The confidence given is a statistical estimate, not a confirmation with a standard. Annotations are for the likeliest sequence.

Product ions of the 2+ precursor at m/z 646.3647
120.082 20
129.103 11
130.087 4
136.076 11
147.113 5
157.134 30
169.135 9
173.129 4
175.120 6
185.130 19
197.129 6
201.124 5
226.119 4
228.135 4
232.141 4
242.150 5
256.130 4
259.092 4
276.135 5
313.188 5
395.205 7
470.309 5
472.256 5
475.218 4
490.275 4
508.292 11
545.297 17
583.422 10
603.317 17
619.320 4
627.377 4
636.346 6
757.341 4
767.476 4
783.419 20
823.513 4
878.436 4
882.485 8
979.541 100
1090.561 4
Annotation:
y1 +R	175.120
y2 +G	232.141
y3 +Y	395.205
y4 +I	508.292
y5 +Q	636.346
y6 +F	783.419
y7 +V	882.485
y8 +P	979.541
y8^2+	490.275
b2 +AL	185.130
b3 +Q	313.188
y5-NH3	619.320
y9-NH3	1090.561
a2	157.134
internal-PV-CO	169.135
internal-PV	197.129
internal-QP	226.119
internal-LQ	242.150
internal-FQ	276.135
internal-QPVF	472.256
F immonium	120.082
Y immonium	136.076
Candidates:
#1 ALQPVFQIYGR (prob. 99%)
Calculated monoisotopic mass: 1290.7085 Da | Precursor mass error: +4.9 ppm | Matched intensity: 72% | Bonds covered: 9 of 10 | Taxon: Arabidopsis thaliana | Observed mass: 1290.715 Da | Residues whose order the peaks leave open: A1-L2

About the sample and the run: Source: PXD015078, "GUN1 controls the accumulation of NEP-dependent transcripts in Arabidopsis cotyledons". The sample was sourced from Arabidopsis thaliana. Soluble protein extracts from 6-day-old seedlings grown on plates with or without the plastid translation inhibitor lincomycin were analysed by DDA proteomics to find chloroplast transit peptide fragments. Wild type and gun1 mutants were compared; the runs here are wild type (Col-0) only. The sample: strain: Col-0; genotype: wild type; material: seedlings (cotyledons); treatment: none (no lincomycin); time: 6 days after sowing; extract: soluble protein fraction. Digestion was done with trypsin. Tandem mass spectra were obtained on Q Exactive.